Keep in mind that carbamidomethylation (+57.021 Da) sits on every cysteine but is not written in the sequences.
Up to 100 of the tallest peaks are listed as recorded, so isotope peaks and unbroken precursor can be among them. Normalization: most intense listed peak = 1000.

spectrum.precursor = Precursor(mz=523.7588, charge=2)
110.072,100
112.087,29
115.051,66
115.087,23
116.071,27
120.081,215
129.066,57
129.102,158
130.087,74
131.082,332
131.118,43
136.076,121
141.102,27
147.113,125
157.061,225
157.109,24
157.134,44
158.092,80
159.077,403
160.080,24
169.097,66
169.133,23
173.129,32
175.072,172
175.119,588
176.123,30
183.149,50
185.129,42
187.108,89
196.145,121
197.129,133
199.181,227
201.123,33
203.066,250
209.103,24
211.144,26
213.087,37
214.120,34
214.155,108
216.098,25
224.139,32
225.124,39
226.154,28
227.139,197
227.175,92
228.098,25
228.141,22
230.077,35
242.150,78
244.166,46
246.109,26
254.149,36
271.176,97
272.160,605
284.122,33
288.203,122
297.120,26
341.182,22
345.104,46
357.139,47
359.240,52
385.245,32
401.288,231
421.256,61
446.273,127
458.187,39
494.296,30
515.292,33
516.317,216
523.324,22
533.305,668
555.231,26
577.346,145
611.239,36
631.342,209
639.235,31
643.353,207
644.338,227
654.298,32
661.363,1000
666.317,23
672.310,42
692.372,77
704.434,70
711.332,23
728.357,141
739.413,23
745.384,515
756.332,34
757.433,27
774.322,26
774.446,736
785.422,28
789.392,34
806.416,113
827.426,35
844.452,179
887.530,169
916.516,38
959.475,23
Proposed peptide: SDVNDDLLR - almost certain
Theoretical neutral mass: 1045.5040 Da
Precursor error: -0.9 ppm
Bonds covered: 8 of 8
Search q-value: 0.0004
Protein match: MOG interacting and ectopic P-granules protein 1 (LOC118267516, A0A9R0D267)
Residues: 132-140
Taxon: Spodoptera frugiperda
Measured neutral mass: 1045.503 Da
What each peak is:
112.087 → R-NH3 immonium
157.109 → y1-H2O
158.092 → y1-NH3
175.072 → a2
175.119 → y1
176.123 → y1 13C
203.066 → b2
271.176 → y2-NH3
284.122 → b3-H2O
288.203 → y2
345.104 → internal NDD
401.288 → y3
458.187 → internal NDDL
516.317 → y4
631.342 → y5
728.357 → y6-NH3
745.384 → y6
827.426 → y7-NH3
844.452 → y7
959.475 → y8

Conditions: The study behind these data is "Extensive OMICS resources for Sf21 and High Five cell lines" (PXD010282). The study covers Spodoptera frugiperda and Trichoplusia ni. Conditions of this sample: strain: Sf21; material: cells; extract: tryptic peptides, high pH reversed-phase prefractionated; method: MaxQuant Andromeda peak list, HCD FTMS. The proteins underwent trypsin digestion. Fragment m/z values are singly charged equivalents where a charge could be assigned, and as recorded otherwise.